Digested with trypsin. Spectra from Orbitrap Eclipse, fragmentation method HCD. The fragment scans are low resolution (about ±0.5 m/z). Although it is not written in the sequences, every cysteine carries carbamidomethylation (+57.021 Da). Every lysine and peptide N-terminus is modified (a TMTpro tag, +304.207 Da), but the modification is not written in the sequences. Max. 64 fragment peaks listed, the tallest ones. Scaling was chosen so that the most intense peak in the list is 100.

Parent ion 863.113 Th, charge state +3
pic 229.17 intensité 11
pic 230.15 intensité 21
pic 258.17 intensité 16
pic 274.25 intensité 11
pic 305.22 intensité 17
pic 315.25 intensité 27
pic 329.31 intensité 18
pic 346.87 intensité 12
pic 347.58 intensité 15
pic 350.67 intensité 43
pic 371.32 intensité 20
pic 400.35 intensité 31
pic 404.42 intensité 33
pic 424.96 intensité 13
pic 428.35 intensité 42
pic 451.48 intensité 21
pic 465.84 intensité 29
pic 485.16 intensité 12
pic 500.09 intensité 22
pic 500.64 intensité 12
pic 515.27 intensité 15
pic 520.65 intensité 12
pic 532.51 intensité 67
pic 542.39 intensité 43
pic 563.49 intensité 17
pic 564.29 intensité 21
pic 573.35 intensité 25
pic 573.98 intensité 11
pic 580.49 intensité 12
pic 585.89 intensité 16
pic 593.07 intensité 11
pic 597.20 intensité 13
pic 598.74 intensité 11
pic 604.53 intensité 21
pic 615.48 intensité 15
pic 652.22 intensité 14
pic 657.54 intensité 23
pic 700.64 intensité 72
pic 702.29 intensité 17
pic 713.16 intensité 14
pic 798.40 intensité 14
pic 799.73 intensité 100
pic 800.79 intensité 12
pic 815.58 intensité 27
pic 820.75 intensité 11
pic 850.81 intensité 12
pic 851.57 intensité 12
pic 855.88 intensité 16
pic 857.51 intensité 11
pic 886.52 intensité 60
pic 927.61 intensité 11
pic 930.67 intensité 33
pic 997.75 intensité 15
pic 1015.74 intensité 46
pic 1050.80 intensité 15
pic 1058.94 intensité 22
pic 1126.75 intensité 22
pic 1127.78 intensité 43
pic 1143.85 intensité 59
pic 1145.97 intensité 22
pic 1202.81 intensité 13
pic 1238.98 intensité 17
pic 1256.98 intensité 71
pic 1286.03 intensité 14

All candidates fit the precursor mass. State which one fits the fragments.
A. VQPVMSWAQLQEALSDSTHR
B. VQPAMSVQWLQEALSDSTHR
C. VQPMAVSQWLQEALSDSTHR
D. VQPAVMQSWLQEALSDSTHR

It is D, VQPAVMQSWLQEALSDSTHR.

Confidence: 0.99
Assignments:
  404.42 b(1)
  500.64 y(4)
  532.51 b(2)
  615.48 y(5)
  700.64 b(4)
  799.73 b(5)
  800.79 b(5) isotope
  815.58 y(7)
  851.57 b(12)++
  857.51 p-H2O+++
  886.52 y(8)
  930.67 b(6)
  997.75 y(9)-H2O
  1015.74 y(9)
  1058.94 b(7)
  1127.78 b(8)-H2O
  1143.85 y(10)
  1145.97 b(8)
  1256.98 y(11)